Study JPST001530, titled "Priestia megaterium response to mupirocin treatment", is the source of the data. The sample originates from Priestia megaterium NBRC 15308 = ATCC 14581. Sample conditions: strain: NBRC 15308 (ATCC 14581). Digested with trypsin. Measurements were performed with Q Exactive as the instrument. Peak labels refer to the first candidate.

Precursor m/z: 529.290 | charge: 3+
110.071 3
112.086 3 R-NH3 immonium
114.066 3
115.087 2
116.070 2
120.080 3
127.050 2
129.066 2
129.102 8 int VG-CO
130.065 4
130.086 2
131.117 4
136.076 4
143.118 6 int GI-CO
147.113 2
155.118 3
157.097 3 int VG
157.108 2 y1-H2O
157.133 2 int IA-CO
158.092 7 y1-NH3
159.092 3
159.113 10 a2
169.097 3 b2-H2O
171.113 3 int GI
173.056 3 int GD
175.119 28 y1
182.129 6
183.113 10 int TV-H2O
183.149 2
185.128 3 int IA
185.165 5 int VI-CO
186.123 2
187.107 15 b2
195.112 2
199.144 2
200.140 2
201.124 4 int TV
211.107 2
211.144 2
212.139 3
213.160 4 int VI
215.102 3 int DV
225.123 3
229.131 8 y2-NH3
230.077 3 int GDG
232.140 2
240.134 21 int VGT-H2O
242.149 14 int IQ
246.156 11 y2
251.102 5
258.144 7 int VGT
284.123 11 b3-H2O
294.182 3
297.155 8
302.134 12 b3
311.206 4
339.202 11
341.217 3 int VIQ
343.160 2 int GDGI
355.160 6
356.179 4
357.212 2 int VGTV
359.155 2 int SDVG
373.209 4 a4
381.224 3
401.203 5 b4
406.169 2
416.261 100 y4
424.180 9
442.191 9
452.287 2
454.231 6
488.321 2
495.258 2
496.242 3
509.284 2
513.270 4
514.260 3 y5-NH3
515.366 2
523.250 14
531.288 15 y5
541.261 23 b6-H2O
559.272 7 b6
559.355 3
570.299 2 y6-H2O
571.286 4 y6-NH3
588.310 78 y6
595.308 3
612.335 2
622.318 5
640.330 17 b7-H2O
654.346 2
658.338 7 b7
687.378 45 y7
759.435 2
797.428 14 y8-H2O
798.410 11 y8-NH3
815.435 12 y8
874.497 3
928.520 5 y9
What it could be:
- VSDVGTVIQVGDGIAR	99%
PTMs: none | Chemical formula: C67H116N20O24 | Intensity explained: 75% | Bond coverage: 12 of 15 | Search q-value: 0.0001 | From protein: ATP synthase subunit alpha (atpA, A0A0B6AST7) | Position in protein: 25-40 | Precursor neutral mass: 1584.848 Da | Order not fixed by the main ion series: V1-S2, G5-T6, G13-I14